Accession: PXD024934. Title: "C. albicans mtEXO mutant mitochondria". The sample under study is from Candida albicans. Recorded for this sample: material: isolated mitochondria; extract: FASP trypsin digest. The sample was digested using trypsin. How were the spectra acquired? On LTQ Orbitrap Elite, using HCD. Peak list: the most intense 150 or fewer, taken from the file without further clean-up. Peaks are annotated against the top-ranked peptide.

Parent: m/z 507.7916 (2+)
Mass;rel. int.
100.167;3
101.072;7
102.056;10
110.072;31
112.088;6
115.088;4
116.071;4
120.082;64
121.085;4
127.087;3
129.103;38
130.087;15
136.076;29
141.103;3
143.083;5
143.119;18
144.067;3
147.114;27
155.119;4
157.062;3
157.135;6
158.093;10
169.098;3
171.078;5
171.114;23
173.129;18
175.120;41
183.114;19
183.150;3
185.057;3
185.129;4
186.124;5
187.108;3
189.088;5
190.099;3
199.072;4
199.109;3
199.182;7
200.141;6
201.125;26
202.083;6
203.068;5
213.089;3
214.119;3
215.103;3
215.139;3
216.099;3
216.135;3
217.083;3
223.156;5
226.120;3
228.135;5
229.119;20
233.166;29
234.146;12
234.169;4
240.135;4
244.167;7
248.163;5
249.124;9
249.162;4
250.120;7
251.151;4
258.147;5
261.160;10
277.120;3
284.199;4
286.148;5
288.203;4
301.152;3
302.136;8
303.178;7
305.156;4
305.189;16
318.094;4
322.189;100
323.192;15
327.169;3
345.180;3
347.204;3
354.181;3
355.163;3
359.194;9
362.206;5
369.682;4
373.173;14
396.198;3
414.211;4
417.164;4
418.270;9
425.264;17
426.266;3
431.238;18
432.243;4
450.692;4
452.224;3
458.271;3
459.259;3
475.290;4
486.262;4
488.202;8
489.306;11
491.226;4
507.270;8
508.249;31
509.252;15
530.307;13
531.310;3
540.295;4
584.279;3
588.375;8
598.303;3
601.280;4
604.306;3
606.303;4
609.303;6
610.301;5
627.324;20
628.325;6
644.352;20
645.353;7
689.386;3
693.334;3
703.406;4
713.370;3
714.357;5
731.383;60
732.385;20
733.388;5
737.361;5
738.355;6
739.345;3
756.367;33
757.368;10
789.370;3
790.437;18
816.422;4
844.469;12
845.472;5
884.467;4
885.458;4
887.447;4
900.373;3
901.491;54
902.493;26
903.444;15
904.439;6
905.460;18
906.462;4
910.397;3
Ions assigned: 101.072: Imm-Q, 112.088: Imm-R-NH3, 143.119: a2+, 158.093: y1-NH3+, 171.114: b2+, 175.120: y1+, 240.135: GLS-H2O internal, 258.147: GLS internal, 284.199: b3+, 301.152: SNV internal, 303.178: y2+, 414.211: y3-NH3+, 431.238: y3+, 432.243: y3+ 13C, 530.307: y4+, 531.310: y4+ 13C, 627.324: y5-NH3+, 628.325: y5-NH3+ 13C, 644.352: y5+, 645.353: y5+ 13C, 713.370: y6-H2O+, 714.357: y6-NH3+, 731.383: y6+, 732.385: y6+ 13C, 733.388: y6+ 13C2, 844.469: y7+, 845.472: y7+ 13C, 884.467: y8-NH3+, 901.491: y8+, 902.493: y8+ 13C
Candidate sequences:
  IGLSNVQQR | 0.99
Modified residues: none | Formula: C42H75N15O14 | Precursor error: +6.7 ppm | Bond coverage: 8 of 8 | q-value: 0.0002 | Observed mass: 1013.569 Da | Order not fixed by the main ion series: none